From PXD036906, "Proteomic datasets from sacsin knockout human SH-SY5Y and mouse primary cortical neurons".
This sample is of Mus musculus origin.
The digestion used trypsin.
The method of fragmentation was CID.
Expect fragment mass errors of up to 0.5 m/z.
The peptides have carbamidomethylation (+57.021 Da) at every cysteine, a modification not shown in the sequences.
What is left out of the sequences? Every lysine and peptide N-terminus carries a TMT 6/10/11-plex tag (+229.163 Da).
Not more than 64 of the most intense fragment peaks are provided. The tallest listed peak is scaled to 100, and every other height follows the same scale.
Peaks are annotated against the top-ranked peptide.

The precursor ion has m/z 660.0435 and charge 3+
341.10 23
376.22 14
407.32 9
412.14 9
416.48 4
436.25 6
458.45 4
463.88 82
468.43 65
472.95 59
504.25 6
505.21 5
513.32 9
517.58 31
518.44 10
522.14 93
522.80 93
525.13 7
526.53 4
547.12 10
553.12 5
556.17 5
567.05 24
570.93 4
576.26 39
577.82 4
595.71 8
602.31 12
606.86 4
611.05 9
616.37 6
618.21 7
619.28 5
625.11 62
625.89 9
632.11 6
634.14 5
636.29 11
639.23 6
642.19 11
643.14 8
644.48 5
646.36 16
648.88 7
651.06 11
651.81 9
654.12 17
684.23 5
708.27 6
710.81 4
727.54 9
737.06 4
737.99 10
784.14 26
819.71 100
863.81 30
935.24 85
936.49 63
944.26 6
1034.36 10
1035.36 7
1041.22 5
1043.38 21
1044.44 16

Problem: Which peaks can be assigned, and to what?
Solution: y3 at 341.10 | y5 at 525.13 | y6 at 654.12 | y9 at 935.24 | y9++ at 468.43 | y10 at 1034.36 | y10++ at 517.58 | b4 at 616.37 | b7 at 944.26 | b8 at 1043.38 | b8++ at 522.14 | b12++ at 727.54 | b13++ at 784.14 | b14++ at 819.71 | b8-H2O++ at 513.32 | y4 or b2-H2O at 412.14 | y10 13C at 1035.36 | b8 13C at 1044.44

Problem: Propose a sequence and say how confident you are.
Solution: ISSVQSIVPALEIANAH, 99%